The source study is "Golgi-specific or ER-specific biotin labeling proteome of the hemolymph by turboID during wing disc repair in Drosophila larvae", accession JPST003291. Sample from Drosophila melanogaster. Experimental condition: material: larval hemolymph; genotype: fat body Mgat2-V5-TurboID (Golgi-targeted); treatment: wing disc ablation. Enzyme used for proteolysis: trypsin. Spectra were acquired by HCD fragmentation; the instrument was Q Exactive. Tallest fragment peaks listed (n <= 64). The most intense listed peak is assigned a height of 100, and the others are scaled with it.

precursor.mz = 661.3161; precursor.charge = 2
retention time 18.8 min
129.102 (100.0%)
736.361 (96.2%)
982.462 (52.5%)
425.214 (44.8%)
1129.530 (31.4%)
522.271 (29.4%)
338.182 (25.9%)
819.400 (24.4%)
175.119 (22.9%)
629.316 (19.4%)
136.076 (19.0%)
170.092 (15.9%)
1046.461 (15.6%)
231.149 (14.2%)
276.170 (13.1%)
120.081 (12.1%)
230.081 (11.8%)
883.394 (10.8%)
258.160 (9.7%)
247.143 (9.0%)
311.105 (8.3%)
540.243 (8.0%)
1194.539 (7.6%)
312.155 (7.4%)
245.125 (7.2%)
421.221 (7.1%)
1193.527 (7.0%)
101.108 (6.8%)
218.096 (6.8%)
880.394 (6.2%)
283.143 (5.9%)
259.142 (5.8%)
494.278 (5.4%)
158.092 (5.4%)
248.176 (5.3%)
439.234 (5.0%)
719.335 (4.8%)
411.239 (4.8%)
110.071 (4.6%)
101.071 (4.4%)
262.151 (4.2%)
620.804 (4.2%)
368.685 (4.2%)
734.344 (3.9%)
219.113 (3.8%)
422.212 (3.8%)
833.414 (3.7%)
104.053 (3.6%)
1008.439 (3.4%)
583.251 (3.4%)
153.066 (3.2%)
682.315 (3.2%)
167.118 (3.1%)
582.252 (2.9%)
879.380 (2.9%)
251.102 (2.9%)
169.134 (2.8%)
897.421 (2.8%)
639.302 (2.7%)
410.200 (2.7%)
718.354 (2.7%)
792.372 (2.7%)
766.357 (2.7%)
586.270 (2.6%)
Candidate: KFYM(ox)PVDYSR
Match probability: 99%
Mods: oxidation on M4 | Elemental formula: C61H88N14O17S | Calculated monoisotopic mass: 1320.6173 Da | Explained intensity: 68% | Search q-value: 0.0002 | Observed mass: 1320.618 Da
Fragment annotation: 175.119 = y1+, 262.151 = y2+, 425.214 = y3+, 540.243 = y4+, 736.361 = y6+, 368.685 = y6++, 883.394 = y7+, 1046.461 = y8+, 1193.527 = y9+, 276.170 = b2+, 439.234 = b3+, 586.270 = b4+, 897.421 = b7+, 158.092 = y1-NH3+, 245.125 = y2-NH3+, 718.354 = y6-H2O+, 719.335 = y6-NH3+, 819.400 = y7-CH4SO+, 982.462 = y8-CH4SO+, 1129.530 = y9-CH4SO+, 258.160 = b2-H2O+, 259.142 = b2-NH3+, 421.221 = b3-H2O+, 422.212 = b3-NH3+, 522.271 = b4-CH4SO+, 833.414 = b7-CH4SO+, 880.394 = b7-NH3+, 101.108 = a1+, 248.176 = a2+, 411.239 = a3+, 629.316 = p-CH4SO++, 251.102 = int YS, 311.105 = int YM(ox), 312.155 = int PVD, 104.053 = imm(M), 120.081 = imm(F), 136.076 = imm(Y), 1194.539 = y9+ isotope